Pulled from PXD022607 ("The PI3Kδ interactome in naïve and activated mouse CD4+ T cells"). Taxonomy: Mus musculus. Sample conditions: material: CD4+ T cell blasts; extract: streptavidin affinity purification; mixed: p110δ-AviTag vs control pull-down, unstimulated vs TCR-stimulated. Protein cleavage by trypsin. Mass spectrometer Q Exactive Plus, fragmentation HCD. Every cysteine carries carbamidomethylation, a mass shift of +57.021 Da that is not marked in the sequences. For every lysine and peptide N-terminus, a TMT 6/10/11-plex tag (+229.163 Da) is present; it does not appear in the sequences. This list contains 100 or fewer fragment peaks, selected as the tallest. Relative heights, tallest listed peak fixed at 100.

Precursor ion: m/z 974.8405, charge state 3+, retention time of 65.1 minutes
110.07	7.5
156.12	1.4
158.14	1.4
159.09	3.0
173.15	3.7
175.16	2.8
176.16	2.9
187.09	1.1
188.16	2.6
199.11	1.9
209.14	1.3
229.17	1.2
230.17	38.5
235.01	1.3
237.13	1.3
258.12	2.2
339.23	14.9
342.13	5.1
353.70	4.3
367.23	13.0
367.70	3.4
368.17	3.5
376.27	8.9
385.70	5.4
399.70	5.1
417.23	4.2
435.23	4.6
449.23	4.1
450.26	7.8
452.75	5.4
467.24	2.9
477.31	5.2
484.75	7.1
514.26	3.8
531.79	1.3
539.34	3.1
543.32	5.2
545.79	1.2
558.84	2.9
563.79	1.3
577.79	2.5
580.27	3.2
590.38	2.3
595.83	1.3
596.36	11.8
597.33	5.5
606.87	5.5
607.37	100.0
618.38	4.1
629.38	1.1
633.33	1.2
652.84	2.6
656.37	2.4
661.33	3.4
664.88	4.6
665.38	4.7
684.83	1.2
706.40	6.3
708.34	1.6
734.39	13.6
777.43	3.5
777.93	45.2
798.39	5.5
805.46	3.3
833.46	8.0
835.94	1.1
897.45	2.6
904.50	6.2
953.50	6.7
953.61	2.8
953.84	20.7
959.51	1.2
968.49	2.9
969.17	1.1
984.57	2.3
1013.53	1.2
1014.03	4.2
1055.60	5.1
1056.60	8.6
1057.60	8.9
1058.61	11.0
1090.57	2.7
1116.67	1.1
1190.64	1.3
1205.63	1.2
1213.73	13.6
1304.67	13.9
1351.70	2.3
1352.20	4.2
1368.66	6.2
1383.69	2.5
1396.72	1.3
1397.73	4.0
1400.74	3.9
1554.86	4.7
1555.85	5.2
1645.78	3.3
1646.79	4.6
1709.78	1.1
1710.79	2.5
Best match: HM(+15.99)FHVAWVDPEDPYKGYK
Posterior probability: 0.99
Modified residues: oxidation on M2
Mass error: -5.0 ppm
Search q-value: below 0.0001
From protein: Acetyl-CoA carboxylase 1 (Acaca, Q5SWU9)
Species: Mus musculus
Stretches of unproven order: V8-D9, P10-E11
Peaks accounted for: 607.37 [y6²⁺], 777.93 [y9²⁺], 230.17 [cleaved tag], 953.84 [prec-CH4SO³⁺ M+1], 339.23 [a1], 1304.67 [b9-CH4SO], 734.39 [b4-CH4SO], 1213.73 [y6], 367.23 [b1], 596.36 [y3], 376.27 [y1], 833.46 [b5-CH4SO], 450.26 [b2-CH4SO], 110.07 [Imm-H], 484.75 [b6²⁺], 953.50 [prec-CH4SO³⁺], 904.50 [b6-CH4SO], 1368.66 [b9], 798.39 [b4], 477.31 [y4²⁺], 1555.85 [y9 M+1], 399.70 [b4²⁺], 342.13 [int DPE], 1554.86 [y9], 665.38 [y7²⁺ M+1], 664.88 [y7²⁺], 1646.79 [b12-CH4SO M+1], 449.23 [b5²⁺], 618.38 [int PYK], 514.26 [b2], 661.33 [b3], 1645.78 [b12-CH4SO], 539.34 [y2], 159.09 [Imm-W], 968.49 [b6], 558.84 [y5²⁺], 953.61 [y4], 1090.57 [b7-CH4SO], 897.45 [b5], 577.79 [b7²⁺], 656.37 [y7-NH3²⁺], 258.12 [int AW], 237.13 [int HV], 209.14 [int HV-CO], 684.83 [b9²⁺], 1013.53 [y13²⁺], 633.33 [a3], 969.17 [prec-NH3³⁺], 1116.67 [y5], 1709.78 [b12]